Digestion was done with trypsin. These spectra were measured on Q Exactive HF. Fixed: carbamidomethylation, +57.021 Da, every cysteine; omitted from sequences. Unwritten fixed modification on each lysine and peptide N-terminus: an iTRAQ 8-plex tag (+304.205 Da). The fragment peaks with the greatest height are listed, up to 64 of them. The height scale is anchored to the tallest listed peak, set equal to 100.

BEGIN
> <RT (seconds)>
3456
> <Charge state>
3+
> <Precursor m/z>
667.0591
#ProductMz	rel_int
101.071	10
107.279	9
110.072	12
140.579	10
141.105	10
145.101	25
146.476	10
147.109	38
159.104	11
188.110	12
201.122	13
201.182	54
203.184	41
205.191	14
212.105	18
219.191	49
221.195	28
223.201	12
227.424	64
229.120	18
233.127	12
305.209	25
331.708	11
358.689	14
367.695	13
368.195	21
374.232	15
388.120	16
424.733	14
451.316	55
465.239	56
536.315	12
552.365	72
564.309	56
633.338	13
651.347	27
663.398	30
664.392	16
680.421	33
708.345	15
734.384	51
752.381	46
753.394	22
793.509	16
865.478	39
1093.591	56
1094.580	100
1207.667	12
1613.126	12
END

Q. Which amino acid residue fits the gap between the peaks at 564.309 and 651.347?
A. It works out to 87.038, which fits serine (S) (residue mass 87.032).

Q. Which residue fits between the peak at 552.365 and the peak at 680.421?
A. The gap equals 128.056 and corresponds to glutamine (Q), which has a residue mass of 128.059.

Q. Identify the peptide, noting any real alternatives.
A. {"CVSTLLDLIQTK": 0.99}

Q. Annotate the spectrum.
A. Q immonium 101.071 | internal LD-CO 201.122 | internal LD 229.120 | intact tag 305.209 | y3-H2O²⁺ 331.708 | y1 451.316 | b1 465.239 | a2 536.315 | y2 552.365 | b2 564.309 | b3-H2O 633.338 | b3 651.347 | y3-NH3 663.398 | y3 680.421 | b4-H2O 734.384 | b4 752.381 | y4 793.509 | b5 865.478 | b7 1093.591

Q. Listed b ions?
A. b1, b2, b3, b4, b5 and b7.

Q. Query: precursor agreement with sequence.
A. The calculated m/z equals 667.0621; accordingly, the error equals -4.5 ppm.

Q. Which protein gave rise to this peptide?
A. AP complex subunit beta (A0A8C2RGM4), residues 368 to 379; number of other genes with the same peptide: 10.